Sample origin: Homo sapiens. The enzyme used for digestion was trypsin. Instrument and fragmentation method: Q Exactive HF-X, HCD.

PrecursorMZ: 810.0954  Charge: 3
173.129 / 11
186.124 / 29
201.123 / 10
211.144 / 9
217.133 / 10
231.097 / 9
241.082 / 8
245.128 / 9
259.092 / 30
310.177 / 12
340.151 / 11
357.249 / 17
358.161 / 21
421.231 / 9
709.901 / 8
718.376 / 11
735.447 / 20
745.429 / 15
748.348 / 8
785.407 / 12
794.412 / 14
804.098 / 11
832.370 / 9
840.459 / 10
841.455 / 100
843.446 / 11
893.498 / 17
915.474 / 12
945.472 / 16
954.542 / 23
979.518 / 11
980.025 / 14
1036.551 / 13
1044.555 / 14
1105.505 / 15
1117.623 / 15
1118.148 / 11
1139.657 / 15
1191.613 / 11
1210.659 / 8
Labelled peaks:
357.249,y3 +PLK
841.455,y7
421.231,y7^2
954.542,y8 +L
1139.657,y10 +GK
915.474,y16^2
259.092,b2 +EE
358.161,b3 +V
1105.505,b9
794.412,b14^2
241.082,b2-18
340.151,b3-18
785.407,b14-18^2
231.097,a2
804.098,precursor-18^3
186.124,internal GK
211.144,internal LP
Possible sequences:
  EEVLKDFEDLAGKLPWSNPLK, 90%
Calculated monoisotopic mass: 2427.2686 Da
Intensity explained: 56%
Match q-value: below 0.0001
Protein match: tRNA (guanine(6)-N(2))-methyltransferase THUMP3 (THUMPD3, Q9BV44)
Location: 111-131
Protein's organism: Homo sapiens
Observed mass: 2427.264 Da
Order not shown by the fragments: L4-K5, D6-D9, L10-A11, G12-K13, P15-N18, P19-K21